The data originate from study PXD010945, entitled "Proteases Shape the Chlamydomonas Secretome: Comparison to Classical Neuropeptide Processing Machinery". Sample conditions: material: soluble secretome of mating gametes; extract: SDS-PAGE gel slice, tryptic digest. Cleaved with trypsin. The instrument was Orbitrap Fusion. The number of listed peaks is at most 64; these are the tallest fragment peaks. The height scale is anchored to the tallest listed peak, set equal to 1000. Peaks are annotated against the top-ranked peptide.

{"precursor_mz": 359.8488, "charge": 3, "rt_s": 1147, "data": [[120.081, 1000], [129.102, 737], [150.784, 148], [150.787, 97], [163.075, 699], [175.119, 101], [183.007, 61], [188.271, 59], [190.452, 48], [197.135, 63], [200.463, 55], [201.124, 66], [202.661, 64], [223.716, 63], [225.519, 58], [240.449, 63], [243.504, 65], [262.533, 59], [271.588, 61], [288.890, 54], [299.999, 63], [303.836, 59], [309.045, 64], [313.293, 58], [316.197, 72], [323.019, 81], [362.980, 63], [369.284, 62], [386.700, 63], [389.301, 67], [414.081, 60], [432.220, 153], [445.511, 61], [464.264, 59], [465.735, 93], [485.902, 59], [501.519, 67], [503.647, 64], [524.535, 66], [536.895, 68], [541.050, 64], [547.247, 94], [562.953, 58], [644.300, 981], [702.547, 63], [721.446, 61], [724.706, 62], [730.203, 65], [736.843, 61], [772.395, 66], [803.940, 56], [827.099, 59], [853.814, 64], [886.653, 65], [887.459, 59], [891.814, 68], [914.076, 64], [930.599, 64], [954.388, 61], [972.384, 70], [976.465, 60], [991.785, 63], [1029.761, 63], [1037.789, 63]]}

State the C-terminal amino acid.
R, arginine.

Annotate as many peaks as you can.
120.081 [Imm-F]; 175.119 [y1]; 386.700 [y6++]; 432.220 [y3]; 465.735 [y8++]; 547.247 [y4]; 644.300 [y5]; 772.395 [y6]

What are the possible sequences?
FSAKPDQER
Certainty: 0.99